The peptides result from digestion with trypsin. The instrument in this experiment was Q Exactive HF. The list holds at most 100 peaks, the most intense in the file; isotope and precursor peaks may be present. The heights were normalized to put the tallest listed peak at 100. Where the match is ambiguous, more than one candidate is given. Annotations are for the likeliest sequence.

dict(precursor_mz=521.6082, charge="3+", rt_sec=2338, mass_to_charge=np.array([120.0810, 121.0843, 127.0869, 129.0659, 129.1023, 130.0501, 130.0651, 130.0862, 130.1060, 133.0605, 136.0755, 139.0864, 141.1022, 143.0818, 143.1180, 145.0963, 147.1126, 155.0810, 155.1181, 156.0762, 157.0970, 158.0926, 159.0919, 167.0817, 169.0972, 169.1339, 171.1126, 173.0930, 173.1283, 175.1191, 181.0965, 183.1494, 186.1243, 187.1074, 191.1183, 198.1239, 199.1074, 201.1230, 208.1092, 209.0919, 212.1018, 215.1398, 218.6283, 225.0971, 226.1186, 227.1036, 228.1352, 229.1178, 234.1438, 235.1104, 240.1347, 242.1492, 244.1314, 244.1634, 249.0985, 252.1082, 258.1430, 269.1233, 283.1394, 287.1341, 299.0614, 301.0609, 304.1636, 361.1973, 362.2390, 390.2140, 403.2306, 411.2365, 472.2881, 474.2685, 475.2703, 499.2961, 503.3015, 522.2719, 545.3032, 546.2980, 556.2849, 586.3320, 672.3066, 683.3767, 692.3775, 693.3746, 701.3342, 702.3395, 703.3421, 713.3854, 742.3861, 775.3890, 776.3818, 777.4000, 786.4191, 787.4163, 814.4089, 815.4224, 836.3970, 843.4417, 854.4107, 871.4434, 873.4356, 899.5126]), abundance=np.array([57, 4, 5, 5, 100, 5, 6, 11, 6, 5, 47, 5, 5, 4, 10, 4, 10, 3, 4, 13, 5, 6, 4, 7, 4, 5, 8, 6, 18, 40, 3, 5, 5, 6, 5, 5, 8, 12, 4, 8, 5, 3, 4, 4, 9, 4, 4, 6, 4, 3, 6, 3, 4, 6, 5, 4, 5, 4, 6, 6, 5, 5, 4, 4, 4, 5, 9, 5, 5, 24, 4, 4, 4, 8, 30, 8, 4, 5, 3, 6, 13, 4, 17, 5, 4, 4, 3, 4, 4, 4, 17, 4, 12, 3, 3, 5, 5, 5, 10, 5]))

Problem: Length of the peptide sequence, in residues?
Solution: A total of 14 residues.

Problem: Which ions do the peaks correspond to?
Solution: 120.0810 [immonium F], 121.0843 [immonium F isotope], 158.0926 [y1-NH3], 175.1191 [y1], 242.1492 [internal AAV], 287.1341 [y2-NH3], 304.1636 [y2], 403.2306 [y3], 474.2685 [y4], 475.2703 [y4 isotope], 545.3032 [y5], 692.3775 [y6], 693.3746 [y6 isotope], 776.3818 [y7-NH3], 843.4417 [a8], 854.4107 [b8-NH3], 871.4434 [b8]

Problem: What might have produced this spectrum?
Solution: NNLRQGSTFAAVER [0.99]

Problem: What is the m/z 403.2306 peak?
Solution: What appears at m/z 403.2306 is y3, namely the last 3 residues (VER), charge 1+.

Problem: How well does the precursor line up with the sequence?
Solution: The deviation from the calculated m/z of 521.6060 is +4.3 ppm.

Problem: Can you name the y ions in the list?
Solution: y1, y2, y3, y4, y5 and y6.